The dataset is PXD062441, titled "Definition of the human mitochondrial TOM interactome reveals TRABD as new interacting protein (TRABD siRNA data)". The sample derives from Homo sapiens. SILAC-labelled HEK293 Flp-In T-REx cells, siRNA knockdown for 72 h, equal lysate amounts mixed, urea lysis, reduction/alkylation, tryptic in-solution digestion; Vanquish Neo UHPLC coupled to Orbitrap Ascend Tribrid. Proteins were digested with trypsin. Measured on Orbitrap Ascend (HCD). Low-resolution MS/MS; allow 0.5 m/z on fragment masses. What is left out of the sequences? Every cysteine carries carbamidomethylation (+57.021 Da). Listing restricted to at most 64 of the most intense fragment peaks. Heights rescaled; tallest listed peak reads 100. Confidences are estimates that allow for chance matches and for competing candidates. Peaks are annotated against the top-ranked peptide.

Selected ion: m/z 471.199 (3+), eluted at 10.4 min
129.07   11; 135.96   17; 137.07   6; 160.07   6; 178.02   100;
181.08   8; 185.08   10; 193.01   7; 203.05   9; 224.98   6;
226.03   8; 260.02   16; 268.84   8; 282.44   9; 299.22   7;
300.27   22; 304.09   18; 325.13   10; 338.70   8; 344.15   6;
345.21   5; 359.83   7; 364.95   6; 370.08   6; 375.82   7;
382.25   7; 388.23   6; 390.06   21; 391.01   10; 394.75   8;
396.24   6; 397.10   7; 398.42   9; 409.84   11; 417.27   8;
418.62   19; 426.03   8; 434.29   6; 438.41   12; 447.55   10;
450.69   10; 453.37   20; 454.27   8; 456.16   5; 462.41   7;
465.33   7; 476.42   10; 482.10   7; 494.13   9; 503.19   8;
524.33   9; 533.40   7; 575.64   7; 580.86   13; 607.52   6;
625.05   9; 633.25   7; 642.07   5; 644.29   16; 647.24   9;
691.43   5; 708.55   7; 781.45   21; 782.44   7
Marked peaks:
135.96: imm(Y)
185.08: y1
226.03: b2-H2O
300.27: y2
494.13: b4
503.19: y8²⁺
642.07: y10²⁺
644.29: y5
781.45: y6
782.44: y6+i
Best match: ENYSHHTQDDR[Label:13C(6)15N(4)]
ID confidence: 99%
Share of listed intensity explained: 18%
Bonds covered: 7 of 10
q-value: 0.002
From protein: TATA-binding protein-associated factor 2N (TAF15, Q92804)
Protein positions: 154-164
Precursor neutral mass: 1410.575 Da
Residues whose order the peaks leave open: N2-Y3, T7-D9